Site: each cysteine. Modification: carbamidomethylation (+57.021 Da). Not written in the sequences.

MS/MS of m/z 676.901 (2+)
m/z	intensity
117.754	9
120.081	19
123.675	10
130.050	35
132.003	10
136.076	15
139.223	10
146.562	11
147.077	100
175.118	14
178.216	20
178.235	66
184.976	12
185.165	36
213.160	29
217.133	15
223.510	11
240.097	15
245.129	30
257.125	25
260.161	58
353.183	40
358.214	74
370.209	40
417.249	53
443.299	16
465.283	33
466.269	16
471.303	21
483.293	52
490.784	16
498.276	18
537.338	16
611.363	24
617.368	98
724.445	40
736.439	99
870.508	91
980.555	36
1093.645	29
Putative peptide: QQLIPGVPFLLQ, 99%
Mods: none; Intensity explained: 68%; Bond coverage: 7 of 11; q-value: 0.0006; Order not shown by the fragments: P5-V7, P8-F9
Fragment annotation: 120.081 [Imm-F]; 130.050 [y1-17]; 147.077 [y1]; 217.133 [internal-PF-28]; 240.097 [b2-17]; 245.129 [internal-PF]; 257.125 [b2]; 260.161 [y2]; 353.183 [b3-17]; 358.214 [internal-PFL]; 370.209 [b3]; 465.283 [b4-18]; 466.269 [b4-17]; 483.293 [b4]; 498.276 [internal-PGVPF]; 617.368 [y5]; 736.439 [b7]; 870.508 [y8]; 980.555 [b9]; 1093.645 [b10]

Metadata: Proteins were digested with trypsin. Mass spectrometer Orbitrap Fusion Lumos, fragmentation HCD.